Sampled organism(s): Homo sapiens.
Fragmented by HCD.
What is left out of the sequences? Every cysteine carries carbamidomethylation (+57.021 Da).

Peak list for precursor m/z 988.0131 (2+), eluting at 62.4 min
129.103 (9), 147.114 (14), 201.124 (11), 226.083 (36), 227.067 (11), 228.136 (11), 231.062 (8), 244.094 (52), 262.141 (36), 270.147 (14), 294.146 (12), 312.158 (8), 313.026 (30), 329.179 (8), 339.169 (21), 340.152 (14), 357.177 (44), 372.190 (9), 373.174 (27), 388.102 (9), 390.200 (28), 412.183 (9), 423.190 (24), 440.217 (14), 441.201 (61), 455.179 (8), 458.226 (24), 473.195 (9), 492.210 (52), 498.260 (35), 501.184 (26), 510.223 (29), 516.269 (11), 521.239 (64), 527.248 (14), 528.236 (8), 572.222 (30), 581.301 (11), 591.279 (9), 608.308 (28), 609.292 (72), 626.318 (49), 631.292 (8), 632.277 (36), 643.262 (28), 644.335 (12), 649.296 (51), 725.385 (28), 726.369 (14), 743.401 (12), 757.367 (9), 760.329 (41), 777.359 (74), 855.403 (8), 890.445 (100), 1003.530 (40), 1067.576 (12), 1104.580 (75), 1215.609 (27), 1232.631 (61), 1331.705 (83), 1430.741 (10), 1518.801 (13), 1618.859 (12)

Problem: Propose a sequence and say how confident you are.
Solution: QDLTSVVQTLLQQMQDK, 99%

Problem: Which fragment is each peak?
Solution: y1 = 147.114; y2 = 262.141; y3 = 390.200; y4 = 521.239; y5 = 649.296; y6 = 777.359; y7 = 890.445; y8 = 1003.530; y9 = 1104.580; y10 = 1232.631; y11 = 1331.705; y14 = 1618.859; b2 = 244.094; b3 = 357.177; b4 = 458.226; b6 = 644.335; b7 = 743.401; y1-H2O = 129.103; y3-H2O = 372.190; y3-NH3 = 373.174; y5-H2O = 631.292; y5-NH3 = 632.277; y6-NH3 = 760.329; y10-NH3 = 1215.609; y10-NH3(2+) = 608.308; b2-H2O = 226.083; b2-NH3 = 227.067; b3-H2O = 339.169; b3-NH3 = 340.152; b4-H2O = 440.217; b4-NH3 = 441.201; b5-H2O = 527.248; b5-NH3 = 528.236; b6-H2O = 626.318; b7-H2O = 725.385; b7-NH3 = 726.369; b10-H2O = 1067.576; a3 = 329.179; int(VQ) = 228.136

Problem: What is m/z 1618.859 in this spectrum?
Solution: m/z 1618.859 is labelled y14, which refers to the last 14 residues (TSVVQTLLQQMQDK), charge 1+.

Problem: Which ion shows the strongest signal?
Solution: For m/z 890.445, the assignment is y7: the last 7 residues (LQQMQDK), charge 1+.

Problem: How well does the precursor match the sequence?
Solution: Calc. m/z 988.0119, error +1.2 ppm.

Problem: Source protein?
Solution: Heat shock factor-binding protein 1 (HSBP1, O75506), residues 10 to 26.